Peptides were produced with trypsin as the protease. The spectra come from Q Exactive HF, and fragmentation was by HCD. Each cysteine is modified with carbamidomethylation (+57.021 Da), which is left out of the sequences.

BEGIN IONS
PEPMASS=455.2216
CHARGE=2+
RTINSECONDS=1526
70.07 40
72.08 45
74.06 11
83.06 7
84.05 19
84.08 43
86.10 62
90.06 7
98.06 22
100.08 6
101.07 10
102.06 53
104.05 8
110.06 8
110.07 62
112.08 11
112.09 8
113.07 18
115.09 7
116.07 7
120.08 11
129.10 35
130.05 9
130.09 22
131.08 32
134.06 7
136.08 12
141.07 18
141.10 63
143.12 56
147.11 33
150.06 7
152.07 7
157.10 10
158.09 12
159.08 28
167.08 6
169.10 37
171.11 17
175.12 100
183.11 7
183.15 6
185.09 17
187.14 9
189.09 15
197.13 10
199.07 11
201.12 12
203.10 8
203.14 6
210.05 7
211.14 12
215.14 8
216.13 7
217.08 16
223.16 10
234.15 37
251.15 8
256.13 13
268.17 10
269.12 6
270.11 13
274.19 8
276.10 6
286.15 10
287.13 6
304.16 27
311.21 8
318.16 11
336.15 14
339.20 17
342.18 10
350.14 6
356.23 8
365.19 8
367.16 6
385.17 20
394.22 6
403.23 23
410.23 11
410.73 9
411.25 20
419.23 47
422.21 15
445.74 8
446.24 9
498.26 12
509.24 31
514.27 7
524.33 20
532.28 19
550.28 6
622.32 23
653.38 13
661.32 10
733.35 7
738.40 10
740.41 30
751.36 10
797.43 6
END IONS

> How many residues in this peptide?
The peptide has 9 residues.

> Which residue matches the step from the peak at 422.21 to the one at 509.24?
It works out to 87.03, which fits serine (S) (residue mass 87.03).

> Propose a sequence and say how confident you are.
ASELSGMSK (prob. 0.99)

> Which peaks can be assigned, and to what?
y1 at 147.11, y2 at 234.15, y3 at 365.19, y4 at 422.21, y5 at 509.24, y6 at 622.32, y7 at 751.36, b2 at 159.08, y1-H2O at 129.10, y1-NH3 at 130.09, y2-H2O at 216.13, y7-H2O at 733.35, b2-H2O at 141.07, b3-H2O at 270.11, a2 at 131.08, SGM internal at 276.10, immonium E-H2O at 84.05, immonium K-NH3 at 84.08, immonium L/I at 86.10, immonium E at 102.06, immonium M at 104.05

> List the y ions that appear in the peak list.
y1, y2, y3, y4, y5, y6 and y7.